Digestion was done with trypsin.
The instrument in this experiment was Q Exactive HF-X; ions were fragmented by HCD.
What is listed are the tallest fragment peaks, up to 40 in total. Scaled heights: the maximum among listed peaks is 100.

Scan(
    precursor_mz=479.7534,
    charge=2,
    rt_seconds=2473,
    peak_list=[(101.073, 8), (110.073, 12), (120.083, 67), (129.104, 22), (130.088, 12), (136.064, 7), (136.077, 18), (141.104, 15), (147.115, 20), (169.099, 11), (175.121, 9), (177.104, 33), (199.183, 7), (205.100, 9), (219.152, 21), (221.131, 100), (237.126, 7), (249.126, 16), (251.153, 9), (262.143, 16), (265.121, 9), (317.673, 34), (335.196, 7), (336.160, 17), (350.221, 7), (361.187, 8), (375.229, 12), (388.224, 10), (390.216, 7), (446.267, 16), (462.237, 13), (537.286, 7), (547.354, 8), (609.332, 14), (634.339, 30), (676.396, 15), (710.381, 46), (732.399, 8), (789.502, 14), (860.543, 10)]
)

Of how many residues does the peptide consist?
Residue count: 8.

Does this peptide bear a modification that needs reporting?
No, none to report.

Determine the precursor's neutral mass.
First m/z − 1.00728, then × 2: 957.492 Da.

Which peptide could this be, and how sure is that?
{"TFTYALDK": "very high"}

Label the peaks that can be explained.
{"y1": 147.12, "y2": 262.14, "y3": 375.23, "y4": 446.27, "y5": 609.33, "y6": 710.38, "b2": 249.13, "y1-H2O": 129.10, "y1-NH3": 130.09, "a2": 221.13, "internal-TY-CO": 237.13, "internal-TY": 265.12, "internal-TYA": 336.16, "immonium F": 120.08, "immonium Y": 136.08}